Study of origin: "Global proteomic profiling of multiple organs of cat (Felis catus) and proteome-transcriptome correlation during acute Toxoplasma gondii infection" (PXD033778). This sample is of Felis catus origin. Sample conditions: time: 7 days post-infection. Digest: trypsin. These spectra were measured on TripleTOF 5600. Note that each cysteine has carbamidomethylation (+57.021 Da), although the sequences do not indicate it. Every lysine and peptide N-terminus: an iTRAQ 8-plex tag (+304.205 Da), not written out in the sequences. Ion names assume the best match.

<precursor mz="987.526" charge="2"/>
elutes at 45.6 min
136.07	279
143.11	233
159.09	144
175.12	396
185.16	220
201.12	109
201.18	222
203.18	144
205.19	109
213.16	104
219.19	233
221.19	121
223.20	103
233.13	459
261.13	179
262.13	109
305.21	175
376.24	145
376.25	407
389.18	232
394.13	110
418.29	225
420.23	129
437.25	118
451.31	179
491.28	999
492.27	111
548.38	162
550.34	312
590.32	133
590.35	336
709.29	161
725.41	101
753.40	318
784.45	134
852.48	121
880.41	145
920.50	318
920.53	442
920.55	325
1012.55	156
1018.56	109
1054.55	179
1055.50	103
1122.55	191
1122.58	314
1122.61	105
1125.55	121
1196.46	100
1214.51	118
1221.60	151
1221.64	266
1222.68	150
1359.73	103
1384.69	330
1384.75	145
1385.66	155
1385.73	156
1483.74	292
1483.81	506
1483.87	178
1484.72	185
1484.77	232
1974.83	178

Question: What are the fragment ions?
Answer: 136.07 (immonium Y) | 175.12 (y(1)) | 305.21 (cleaved tag) | 376.25 (b(1)) | 420.23 (y(3)-NH3) | 437.25 (y(3)) | 491.28 (b(2)) | 550.34 (y(4)) | 590.35 (b(3)) | 753.40 (b(4)) | 852.48 (b(5)) | 920.53 (y(7)) | 1054.55 (b(7)) | 1122.58 (y(9)) | 1221.64 (y(10)) | 1384.69 (y(11))

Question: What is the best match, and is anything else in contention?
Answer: ADVYVSDIQELYVR
ID confidence: confident, 99%